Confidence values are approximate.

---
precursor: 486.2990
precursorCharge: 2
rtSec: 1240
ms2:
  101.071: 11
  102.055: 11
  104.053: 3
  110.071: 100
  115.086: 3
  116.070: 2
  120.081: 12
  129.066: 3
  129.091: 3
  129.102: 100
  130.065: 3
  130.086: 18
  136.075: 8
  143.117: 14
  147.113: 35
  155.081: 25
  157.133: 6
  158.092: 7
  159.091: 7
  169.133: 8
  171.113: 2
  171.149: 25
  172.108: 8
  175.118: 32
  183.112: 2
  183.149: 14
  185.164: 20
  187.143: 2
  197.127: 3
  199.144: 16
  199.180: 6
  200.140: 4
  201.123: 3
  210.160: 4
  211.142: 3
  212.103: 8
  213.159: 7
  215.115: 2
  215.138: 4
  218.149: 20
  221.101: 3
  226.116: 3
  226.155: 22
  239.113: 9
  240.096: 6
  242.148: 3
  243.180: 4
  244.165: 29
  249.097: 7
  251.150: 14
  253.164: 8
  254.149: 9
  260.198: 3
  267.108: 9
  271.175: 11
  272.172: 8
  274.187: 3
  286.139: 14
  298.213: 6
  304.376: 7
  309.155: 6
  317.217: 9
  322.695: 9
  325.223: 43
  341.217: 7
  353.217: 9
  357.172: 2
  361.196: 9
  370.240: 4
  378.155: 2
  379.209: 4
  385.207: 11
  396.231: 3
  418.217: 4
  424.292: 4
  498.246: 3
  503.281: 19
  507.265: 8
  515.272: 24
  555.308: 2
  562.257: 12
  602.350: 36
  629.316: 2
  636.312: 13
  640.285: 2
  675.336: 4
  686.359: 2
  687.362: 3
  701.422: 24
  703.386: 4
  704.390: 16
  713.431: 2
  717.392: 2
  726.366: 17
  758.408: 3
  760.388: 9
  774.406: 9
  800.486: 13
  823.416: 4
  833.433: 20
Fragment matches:
y_1 +K 147.113
y_2 +A 218.149
y_3 +V 317.217
y_5 +GE 503.281
y_6 +V 602.350
y_7 +V 701.422
y_8 +V 800.486
b_1 +[Carbamyl]-K 172.108
b_2 +V 271.175
b_3 +V 370.240
y_1-H2O 129.102
y_1-NH3 130.086
y_2-H2O 200.140
y_2-NH3 201.123
b_2-H2O 253.164
b_2-NH3 254.149
b_3-NH3 353.217
b_4-H2O²⁺ 226.155
a_2 243.180
VGE internal 286.139
VVV internal 298.213
VVGE internal 385.207
Imm-E 102.055
Proposed peptide: [Carbamyl]-KVVVGEVAK (85%) or K[Carbamyl]VVVGEVAK (5%)
Mods: carbamylation on the N-terminus | Elemental formula: C43H78N12O13 | Cleavages seen: 7 of 8 | Observed mass: 970.583 Da

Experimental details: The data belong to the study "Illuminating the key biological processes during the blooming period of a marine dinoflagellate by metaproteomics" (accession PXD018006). The sample was obtained from Prorocentrum donghaiense. Sample details: material: cells (field phytoplankton); setting: coastal sea, dinoflagellate bloom area; extract: tryptic peptides, high-pH reversed-phase fraction. Cleaved with trypsin. The peptide ions were fragmented by HCD; the mass spectrometer was Q Exactive HF.